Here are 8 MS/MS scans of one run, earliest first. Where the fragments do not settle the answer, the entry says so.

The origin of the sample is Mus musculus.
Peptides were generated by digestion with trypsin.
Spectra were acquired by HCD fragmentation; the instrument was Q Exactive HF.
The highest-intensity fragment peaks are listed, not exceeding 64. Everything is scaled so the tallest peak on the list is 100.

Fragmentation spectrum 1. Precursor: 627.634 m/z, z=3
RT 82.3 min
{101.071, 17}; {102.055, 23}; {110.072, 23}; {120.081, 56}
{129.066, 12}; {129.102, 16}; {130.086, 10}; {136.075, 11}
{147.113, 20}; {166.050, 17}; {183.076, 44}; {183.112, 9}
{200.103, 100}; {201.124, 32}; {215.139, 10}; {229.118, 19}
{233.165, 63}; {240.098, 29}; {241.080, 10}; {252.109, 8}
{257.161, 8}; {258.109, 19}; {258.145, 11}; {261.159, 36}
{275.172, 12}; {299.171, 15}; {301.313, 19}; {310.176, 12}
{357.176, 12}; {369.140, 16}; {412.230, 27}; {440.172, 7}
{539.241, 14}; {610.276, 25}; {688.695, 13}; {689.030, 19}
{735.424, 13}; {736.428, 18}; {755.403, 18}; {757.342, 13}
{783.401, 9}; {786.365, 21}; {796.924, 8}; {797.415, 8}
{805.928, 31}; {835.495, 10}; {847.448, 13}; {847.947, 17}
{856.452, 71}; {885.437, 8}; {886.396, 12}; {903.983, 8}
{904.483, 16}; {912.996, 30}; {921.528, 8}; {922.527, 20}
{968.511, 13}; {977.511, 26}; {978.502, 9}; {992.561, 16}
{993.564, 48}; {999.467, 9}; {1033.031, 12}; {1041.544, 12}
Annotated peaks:
102.06 imm E
110.07 imm H
120.08 imm F
129.10 y1-H2O+
130.09 y1-NH3+
136.08 imm Y
147.11 y1+
252.11 b2+
310.18 y2+
440.17 b4+
539.24 b5+
610.28 b6+
786.37 y6+
885.44 y7+
Putative IDs:
  NHGMVALGDTVEEAFYK	almost certain, 99%
Protein match: Beta-adducin (Add2, Q9QYB8) | Species: Mus musculus

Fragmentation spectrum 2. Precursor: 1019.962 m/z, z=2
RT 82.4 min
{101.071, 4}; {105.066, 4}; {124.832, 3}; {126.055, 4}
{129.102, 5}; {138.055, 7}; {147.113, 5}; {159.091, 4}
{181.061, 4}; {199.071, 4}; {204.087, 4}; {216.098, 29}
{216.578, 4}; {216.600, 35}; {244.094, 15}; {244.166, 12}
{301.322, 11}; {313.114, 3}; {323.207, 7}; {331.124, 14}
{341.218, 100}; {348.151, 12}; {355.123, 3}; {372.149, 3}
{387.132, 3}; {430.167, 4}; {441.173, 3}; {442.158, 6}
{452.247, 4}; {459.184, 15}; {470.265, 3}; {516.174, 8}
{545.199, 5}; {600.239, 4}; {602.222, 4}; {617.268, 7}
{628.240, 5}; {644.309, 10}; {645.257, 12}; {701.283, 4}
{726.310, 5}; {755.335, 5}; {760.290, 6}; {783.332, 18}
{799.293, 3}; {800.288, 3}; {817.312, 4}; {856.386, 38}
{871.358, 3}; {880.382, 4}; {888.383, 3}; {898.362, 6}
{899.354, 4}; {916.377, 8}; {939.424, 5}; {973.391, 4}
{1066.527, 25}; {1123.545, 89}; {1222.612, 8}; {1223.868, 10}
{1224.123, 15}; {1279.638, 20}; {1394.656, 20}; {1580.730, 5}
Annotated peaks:
101.07 imm Q
129.10 y1-H2O+
147.11 y1+
159.09 imm W
199.07 b2-NH3+
216.10 b2+
244.09 internal QD
244.17 y2+
313.11 b3-H2O+
323.21 y3-H2O+
331.12 b3+
341.22 y3+
372.15 internal QDQ
387.13 internal PDCA
441.17 b4-H2O+
442.16 b4-NH3+
452.25 y4-H2O+
459.18 b4+
470.27 y4+
516.17 internal PDCAE
545.20 internal DQWD
617.27 a5+
628.24 b5-NH3+
644.31 y6+
645.26 b5+
760.29 b6+
799.29 b7-H2O+
800.29 b7-NH3+
817.31 b7+
856.39 y8+
888.38 a8+
898.36 b8-H2O+
899.35 b8-NH3+
916.38 b8+
973.39 b9+
1066.53 y10+
1123.55 y11+
1222.61 y12+
1279.64 y13+
1394.66 y14+
1580.73 y15+
Putative IDs:
  SQDQWDGVGPLPDCAEPPK	almost certain, 99%
Protein match: Catenin delta-2 (Ctnnd2, O35927) | Species: Mus musculus

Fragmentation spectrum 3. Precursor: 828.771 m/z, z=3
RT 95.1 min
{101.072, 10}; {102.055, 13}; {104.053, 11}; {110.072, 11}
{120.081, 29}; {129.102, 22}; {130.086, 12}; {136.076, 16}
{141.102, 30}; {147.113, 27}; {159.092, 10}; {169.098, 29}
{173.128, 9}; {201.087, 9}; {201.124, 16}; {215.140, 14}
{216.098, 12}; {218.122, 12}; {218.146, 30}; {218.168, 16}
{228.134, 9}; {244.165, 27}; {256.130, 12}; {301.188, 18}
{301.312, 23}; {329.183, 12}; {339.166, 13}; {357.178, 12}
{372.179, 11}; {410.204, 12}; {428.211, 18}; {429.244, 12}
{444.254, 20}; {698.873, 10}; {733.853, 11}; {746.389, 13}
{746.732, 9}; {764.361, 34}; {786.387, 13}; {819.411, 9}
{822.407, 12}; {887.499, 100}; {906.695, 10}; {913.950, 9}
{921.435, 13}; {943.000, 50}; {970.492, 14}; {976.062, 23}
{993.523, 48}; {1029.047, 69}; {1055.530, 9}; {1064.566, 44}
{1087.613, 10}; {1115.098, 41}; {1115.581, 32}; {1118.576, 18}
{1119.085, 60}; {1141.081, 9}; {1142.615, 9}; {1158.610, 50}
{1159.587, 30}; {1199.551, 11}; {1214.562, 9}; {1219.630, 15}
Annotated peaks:
101.07 imm Q
104.05 imm M
120.08 imm F
129.10 y1-H2O+
130.09 y1-NH3+
141.10 a2+
147.11 y1+
169.10 b2+
173.13 internal SL-CO
201.12 internal SL
216.10 internal QS
228.13 a3+
244.17 y2+
256.13 b3+
301.19 y3+
329.18 a4+
339.17 b4-H2O+
357.18 b4+
410.20 b5-H2O+
428.21 b5+
429.24 y4+
444.25 y8++
733.85 b15-H2O++
887.50 y8+
943.00 y17++
993.52 y18++
1029.05 y19++
1064.57 y20++
1087.61 y10+
1115.10 y21++
1158.61 y22++
Putative IDs:
  APSTAATPDRGLMQSLPTFIQGPK	almost certain, 99%
Protein match: Complement C1q-like protein 3 (C1ql3, Q9ESN4) | Species: Mus musculus

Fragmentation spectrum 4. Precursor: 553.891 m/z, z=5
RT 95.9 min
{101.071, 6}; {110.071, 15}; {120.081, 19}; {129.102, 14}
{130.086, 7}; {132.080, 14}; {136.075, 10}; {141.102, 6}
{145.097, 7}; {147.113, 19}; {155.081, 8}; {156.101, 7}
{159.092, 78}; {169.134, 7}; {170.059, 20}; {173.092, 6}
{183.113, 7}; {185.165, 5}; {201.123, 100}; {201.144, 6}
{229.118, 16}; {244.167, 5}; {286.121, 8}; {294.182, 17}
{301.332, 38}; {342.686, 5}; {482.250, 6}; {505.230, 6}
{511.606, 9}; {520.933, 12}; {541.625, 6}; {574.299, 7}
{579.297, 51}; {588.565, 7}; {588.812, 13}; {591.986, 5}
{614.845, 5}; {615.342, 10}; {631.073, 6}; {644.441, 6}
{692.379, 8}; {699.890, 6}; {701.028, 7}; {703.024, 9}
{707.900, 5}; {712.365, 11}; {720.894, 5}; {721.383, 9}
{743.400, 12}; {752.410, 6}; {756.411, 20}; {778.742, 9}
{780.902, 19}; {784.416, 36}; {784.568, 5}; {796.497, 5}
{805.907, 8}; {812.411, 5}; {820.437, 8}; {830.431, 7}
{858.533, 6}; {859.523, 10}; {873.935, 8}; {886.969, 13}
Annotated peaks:
101.07 imm Q
110.07 imm H
120.08 imm F
129.10 y1-H2O+
130.09 y1-NH3+
147.11 y1+
155.08 internal PG
159.09 imm W
201.12 a2+
229.12 b2+
286.12 internal PGM
294.18 y2+
579.30 y5+
692.38 y6+
712.37 internal PTRDEI
720.89 y12++
756.41 y13++
784.42 y20+++
820.44 y14++
Putative IDs:
  DIWPTRDEIQAVERQHVIPGMFK	highly likely, 90%
Protein match: Cytoplasmic aconitate hydratase (Aco1, P28271) | Species: Mus musculus

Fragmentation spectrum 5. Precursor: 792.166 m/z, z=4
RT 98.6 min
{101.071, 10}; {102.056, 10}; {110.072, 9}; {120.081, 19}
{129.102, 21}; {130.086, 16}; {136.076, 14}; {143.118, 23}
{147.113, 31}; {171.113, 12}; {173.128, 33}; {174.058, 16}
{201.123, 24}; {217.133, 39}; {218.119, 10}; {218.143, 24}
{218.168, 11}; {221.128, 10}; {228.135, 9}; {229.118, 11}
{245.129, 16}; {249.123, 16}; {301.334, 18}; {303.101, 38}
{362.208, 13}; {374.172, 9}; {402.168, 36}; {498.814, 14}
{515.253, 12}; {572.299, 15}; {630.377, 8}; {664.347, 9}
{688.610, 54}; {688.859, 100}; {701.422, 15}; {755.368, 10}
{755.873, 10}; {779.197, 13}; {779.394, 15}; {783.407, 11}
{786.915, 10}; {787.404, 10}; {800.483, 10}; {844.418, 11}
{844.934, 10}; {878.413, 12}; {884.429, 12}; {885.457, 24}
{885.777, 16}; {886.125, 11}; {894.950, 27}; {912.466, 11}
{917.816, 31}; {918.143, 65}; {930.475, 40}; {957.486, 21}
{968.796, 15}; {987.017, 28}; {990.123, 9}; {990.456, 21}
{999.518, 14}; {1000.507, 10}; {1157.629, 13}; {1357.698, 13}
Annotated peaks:
102.06 imm E
110.07 imm H
120.08 imm F
129.10 y1-H2O+
130.09 y1-NH3+
143.12 a2+
147.11 y1+
171.11 b2+
498.81 y9++
885.46 y23+++
917.82 y24+++
918.14 y24+++ iso1
Putative IDs:
  AVPFPPTHRLTSEEVFDMDGIPRVDVLK	about even, 60%

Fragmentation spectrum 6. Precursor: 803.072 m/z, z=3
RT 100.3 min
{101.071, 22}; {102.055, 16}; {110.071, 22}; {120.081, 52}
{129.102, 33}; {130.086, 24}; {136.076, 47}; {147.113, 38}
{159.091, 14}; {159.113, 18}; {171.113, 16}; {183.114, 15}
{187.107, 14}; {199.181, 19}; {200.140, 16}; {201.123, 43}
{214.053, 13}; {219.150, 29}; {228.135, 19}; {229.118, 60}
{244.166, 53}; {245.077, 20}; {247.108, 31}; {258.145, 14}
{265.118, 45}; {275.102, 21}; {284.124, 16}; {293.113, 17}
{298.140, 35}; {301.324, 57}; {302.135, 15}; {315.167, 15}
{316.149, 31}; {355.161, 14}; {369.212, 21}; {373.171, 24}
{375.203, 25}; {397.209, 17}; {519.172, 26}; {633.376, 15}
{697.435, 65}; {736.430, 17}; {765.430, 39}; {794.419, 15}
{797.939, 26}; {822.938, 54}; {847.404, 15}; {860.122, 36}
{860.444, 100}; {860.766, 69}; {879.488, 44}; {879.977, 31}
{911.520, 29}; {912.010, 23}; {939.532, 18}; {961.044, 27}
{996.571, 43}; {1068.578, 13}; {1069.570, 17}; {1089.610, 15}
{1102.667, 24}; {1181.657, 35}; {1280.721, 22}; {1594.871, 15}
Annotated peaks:
101.07 imm Q
102.06 a1+
129.10 y1-H2O+
130.09 y1-NH3+
136.08 imm Y
147.11 y1+
244.17 y2+
265.12 a2+
275.10 b2-H2O+
293.11 b2+
519.17 b4-H2O+
633.38 y11++
736.43 y7+
765.43 y13++
822.94 y14++
879.49 y15++
1102.67 y10+
Putative IDs:
  EYEDLLDYTYPLRPGPQLPK	highly likely, 90%
Protein match: Centrosomal protein of 68 kDa (Cep68, Q8C0D9) | Species: Mus musculus

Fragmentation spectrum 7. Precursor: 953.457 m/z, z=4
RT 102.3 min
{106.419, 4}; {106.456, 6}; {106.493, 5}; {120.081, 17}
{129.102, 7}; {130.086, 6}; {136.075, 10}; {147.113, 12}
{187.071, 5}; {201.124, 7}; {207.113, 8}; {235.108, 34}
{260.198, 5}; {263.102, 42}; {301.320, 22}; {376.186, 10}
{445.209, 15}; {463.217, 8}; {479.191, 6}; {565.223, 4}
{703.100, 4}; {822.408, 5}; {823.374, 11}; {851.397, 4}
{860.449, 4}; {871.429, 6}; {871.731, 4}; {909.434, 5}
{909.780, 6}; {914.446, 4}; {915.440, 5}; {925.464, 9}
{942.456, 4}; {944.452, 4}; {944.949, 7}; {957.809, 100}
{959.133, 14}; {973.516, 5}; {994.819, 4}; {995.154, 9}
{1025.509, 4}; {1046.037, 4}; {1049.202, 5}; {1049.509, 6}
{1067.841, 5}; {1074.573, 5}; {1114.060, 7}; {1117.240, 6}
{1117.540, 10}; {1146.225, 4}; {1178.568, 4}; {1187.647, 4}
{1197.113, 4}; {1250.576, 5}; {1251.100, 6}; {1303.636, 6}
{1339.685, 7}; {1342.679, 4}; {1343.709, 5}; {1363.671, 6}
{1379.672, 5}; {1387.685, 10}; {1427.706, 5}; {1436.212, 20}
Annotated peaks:
120.08 imm F
129.10 y1-H2O+
130.09 y1-NH3+
136.08 imm Y
147.11 y1+
187.07 internal GE
201.12 internal IS
235.11 a2+
260.20 y2+
263.10 b2+
376.19 b3+
445.21 b4-H2O+
463.22 b4+
822.41 y13++
823.37 b22+++
925.46 y23+++
957.81 y24+++
1067.84 y28+++
1114.06 y18++
1251.10 y20-H2O++
1303.64 y21++
1343.71 y11+
1387.69 y23++
1427.71 y24-NH3++
1436.21 y24++
Putative IDs:
  DFISFGSGEPPASEYHSFVLYHNNSPRWSELLK	highly likely, 90%
Protein match: Dedicator of cytokinesis protein 4 (Dock4, P59764) | Species: Mus musculus

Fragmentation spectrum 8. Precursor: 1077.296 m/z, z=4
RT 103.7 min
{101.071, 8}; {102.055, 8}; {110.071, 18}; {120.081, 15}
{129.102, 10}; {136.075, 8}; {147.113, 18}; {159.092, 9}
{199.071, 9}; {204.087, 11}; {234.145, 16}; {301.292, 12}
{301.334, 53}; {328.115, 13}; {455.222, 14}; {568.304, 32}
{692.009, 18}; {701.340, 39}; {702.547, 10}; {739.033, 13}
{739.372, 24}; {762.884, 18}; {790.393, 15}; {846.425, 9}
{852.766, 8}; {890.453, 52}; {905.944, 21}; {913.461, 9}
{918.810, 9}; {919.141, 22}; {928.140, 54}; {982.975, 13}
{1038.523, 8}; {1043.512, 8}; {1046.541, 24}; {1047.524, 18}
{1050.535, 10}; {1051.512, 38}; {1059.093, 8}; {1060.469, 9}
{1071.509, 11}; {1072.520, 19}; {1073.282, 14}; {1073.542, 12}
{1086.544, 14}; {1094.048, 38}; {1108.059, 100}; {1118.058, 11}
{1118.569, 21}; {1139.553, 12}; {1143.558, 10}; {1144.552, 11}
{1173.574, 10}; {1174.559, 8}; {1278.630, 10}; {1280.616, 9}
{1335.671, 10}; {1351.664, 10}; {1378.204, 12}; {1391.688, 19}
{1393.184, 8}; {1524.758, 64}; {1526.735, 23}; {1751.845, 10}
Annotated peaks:
101.07 imm Q
102.06 imm E
110.07 imm H
120.08 imm F
129.10 y1-H2O+
147.11 y1+
455.22 internal PGSVN
701.34 b20+++
739.03 b21+++
739.37 b21+++ iso1
762.88 y13++
790.39 y7+
890.45 b26+++
905.94 b17++
913.46 y25+++
928.14 b27+++
982.98 b19++
1046.54 y19++
1050.54 y9+
1051.51 b20++
1108.06 b21++
1143.56 b11+
1144.55 b11+ iso1
1280.62 y11+
1391.69 b27++
1524.76 y13+
Putative IDs:
  AAGRFQGTQPEPRDGIEPGHIPGSVNIPFTEFLTNEGLEK	highly likely, 90%
Protein match: 3-mercaptopyruvate sulfurtransferase (Mpst, Q99J99) | Species: Mus musculus